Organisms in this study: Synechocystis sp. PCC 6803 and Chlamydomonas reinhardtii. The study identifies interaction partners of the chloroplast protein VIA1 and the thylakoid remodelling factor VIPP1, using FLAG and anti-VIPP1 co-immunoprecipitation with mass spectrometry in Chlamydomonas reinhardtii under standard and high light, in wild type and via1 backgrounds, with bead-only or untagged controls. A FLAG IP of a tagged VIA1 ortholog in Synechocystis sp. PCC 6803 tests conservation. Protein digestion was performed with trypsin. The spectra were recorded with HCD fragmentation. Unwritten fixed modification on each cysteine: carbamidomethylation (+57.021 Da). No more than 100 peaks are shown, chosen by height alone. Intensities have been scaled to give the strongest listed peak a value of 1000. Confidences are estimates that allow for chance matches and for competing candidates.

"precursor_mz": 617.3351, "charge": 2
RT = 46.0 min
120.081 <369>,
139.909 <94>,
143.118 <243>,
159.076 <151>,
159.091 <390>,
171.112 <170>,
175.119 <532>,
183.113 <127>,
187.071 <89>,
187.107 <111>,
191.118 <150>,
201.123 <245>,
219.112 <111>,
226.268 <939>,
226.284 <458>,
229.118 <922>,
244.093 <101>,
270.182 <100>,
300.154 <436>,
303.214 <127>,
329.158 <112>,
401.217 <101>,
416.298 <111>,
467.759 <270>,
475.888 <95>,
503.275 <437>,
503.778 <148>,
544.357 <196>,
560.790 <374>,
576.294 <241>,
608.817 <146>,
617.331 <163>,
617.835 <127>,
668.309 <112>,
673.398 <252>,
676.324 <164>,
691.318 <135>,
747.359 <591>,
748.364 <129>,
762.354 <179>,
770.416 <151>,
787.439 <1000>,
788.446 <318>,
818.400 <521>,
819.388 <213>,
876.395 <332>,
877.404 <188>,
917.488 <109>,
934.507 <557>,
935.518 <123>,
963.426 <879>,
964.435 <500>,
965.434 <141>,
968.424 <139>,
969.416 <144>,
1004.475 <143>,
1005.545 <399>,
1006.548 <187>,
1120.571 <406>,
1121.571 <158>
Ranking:
1. LDAFNEQLKR | 99%
PTMs: none
Elemental formula: C54H88N16O17
Monoisotopic mass: 1232.6513 Da
Mass error: +3.5 ppm
Matched intensity: 54%
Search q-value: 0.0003
Observed mass: 1232.656 Da
Order not shown by the fragments: none
Annotated peaks: 120.081 imm. F, 159.076 DA-CO internal, 175.119 y(1), 187.071 DA internal, 191.118 AF-CO internal, 201.123 a(2), 219.112 AF internal, 229.118 b(2), 244.093 NE internal, 300.154 b(3), 303.214 y(2), 416.298 y(3), 467.759 y(7)++, 503.275 y(8)++, 503.778 y(8)++ isotope, 544.357 y(4), 560.790 y(9)++, 608.817 prec-NH3++, 617.331 prec++, 617.835 prec++ isotope, 673.398 y(5), 770.416 y(6)-NH3, 787.439 y(6), 788.446 y(6) isotope, 917.488 y(7)-NH3, 934.507 y(7), 935.518 y(7) isotope, 1005.545 y(8), 1006.548 y(8) isotope, 1120.571 y(9), 1121.571 y(9) isotope